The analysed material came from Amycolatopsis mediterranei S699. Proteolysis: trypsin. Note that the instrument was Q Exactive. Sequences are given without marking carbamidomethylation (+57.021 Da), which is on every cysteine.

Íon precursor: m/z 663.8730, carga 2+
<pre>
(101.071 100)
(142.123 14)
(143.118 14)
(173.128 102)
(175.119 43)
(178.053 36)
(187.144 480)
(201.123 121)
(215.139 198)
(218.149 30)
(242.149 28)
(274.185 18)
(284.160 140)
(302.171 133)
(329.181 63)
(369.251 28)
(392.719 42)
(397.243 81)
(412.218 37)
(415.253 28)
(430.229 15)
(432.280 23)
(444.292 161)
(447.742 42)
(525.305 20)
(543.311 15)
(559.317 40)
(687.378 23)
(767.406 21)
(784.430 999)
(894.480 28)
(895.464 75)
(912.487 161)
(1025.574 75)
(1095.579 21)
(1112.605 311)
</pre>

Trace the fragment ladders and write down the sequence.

Precursor m/z 663.8730, charge 2+, neutral mass 1325.731 Da.

Beginning at water plus a proton (19.018), read the y ions from the C-terminus:
y1 175.119: +156.101 = R
y2 274.185: +99.066 = V
y4 444.292: +170.107 = a gap that could be A + V, or G + L/I
y5 559.317: +115.025 = D
y6 687.378: +128.061 = Q
y7 784.430: +97.052 = P
y8 912.487: +128.057 = Q
y9 1025.574: +113.087 = L/I
y10 1112.605: +87.031 = S
Difference between MH+ and the last y ion: 214.13 = a gap that could be L/I + T

b ions: N-terminus first, starting mass one proton (1.007):
b2 215.139: +214.132 = a gap that could be L/I + T
b3 302.171: +87.032 = S
b4 415.253: +113.082 = L/I
b5 543.311: +128.058 = Q

Reading, N- to C-terminus: {214.132}SLQPQD{170.107}VR (unresolved stretches are given as masses). Leu and Ile weigh the same, so both are written L.

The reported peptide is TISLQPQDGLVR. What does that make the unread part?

- TI: calculated 214.132, observed 214.132
- GL: calculated 170.106, observed 170.107
The peptide's calculated mass is 1325.730 Da.

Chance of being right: 0.99
Peak assignments:
y1+ 175.119
y2+ 274.185
y4+ 444.292
y5+ 559.317
y6+ 687.378
y7+ 784.430
y7++ 392.719
y8+ 912.487
y9+ 1025.574
y10+ 1112.605
b2+ 215.139
b3+ 302.171
b4+ 415.253
b5+ 543.311
y7-NH3+ 767.406
y8-H2O+ 894.480
y8-NH3+ 895.464
y8-H2O++ 447.742
y10-NH3+ 1095.579
b3-H2O+ 284.160
b4-H2O+ 397.243
b5-H2O+ 525.305
a2+ 187.144
int(IS-CO) 173.128
int(IS) 201.123
int(LQ) 242.149
int(SLQ) 329.181
imm(Q) 101.071